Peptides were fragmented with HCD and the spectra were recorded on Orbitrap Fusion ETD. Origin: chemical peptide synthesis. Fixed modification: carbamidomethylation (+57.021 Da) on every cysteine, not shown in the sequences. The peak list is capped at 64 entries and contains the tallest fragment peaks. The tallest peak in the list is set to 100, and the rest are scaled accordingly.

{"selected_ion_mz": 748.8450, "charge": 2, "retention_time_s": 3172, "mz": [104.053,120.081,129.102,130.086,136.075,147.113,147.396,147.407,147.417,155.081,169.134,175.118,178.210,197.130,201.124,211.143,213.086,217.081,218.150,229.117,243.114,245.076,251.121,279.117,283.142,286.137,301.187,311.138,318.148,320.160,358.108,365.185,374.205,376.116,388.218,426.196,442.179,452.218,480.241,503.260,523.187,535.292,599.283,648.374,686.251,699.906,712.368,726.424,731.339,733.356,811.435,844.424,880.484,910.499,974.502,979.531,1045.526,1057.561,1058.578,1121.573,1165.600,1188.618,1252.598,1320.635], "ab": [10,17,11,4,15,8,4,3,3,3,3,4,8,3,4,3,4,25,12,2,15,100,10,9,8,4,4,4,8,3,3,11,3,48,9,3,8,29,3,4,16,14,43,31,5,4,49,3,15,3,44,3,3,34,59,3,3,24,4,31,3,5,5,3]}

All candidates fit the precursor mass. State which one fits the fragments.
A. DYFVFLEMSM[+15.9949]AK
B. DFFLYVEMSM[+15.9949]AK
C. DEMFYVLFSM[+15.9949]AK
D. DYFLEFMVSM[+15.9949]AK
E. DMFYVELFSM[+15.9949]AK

C, peptide DEMFYVLFSM[+15.9949]AK.

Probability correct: 99%
Assignments: imm(M) = 104.053, imm(F) = 120.081, y(1)-H2O = 129.102, y(1)-NH3 = 130.086, imm(Y) = 136.075, y(1) = 147.113, y(2)-NH3 = 201.124, a(2) = 217.081, y(2) = 218.150, b(2) = 245.076, MF-CO internal = 251.121, MF internal = 279.117, FY-CO internal = 283.142, y(3)-CH4SO = 301.187, FY internal = 311.138, b(3)-H2O = 358.108, y(3) = 365.185, b(3) = 376.116, y(4)-CH4SO = 388.218, MFY internal = 442.179, y(4) = 452.218, b(4) = 523.187, y(5)-CH4SO = 535.292, y(5) = 599.283, y(6)-CH4SO = 648.374, b(5) = 686.251, y(6) = 712.368, y(7) = 811.435, y(8)-CH4SO = 910.499, y(8) = 974.502, y(9)-CH4SO = 1057.561, y(9)-CH4SO M+1 = 1058.578, y(9) = 1121.573, y(10)-CH4SO = 1188.618, y(10) = 1252.598